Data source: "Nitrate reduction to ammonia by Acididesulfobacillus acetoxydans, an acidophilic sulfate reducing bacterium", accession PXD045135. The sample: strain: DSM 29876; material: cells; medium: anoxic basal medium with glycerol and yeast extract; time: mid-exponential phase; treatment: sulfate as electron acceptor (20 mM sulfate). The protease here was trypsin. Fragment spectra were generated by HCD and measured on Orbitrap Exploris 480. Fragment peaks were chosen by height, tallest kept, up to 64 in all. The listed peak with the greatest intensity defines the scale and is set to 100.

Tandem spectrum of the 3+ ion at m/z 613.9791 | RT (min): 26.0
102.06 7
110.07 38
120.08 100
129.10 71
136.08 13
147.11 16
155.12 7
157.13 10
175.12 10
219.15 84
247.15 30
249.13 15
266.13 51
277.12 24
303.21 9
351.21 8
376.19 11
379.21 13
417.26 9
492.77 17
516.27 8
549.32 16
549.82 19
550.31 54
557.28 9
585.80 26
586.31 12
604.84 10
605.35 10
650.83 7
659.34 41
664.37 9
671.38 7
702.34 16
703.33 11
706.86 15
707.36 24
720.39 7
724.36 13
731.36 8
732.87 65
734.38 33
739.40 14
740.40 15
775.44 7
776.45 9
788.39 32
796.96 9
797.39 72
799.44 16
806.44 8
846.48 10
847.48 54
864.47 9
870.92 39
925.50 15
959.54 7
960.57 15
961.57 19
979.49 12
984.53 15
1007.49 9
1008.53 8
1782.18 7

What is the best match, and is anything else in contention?
VFEFFGEHLSTEKRN (99%)

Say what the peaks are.
417.26 y3, 734.38 y6, 847.48 y7, 984.53 y8, 492.77 y8++, 585.80 y10++, 659.34 y11++, 732.87 y12++, 797.39 y13++, 870.92 y14++, 247.15 b2, 376.19 b3, 650.83 y11-NH3++, 724.36 y12-NH3++, 788.39 y13-H2O++, 703.33 b12-H2O++, 219.15 a2, 249.13 FE-CO internal, 277.12 FE internal, 102.06 E immonium, 110.07 H immonium, 120.08 F immonium
Probably mixed in: AGHLAMDILGVK, 2+, precursor 612.85. Ions: 147.11 y1, 266.13 b3, 303.21 y3, 379.21 b4, 846.48 y8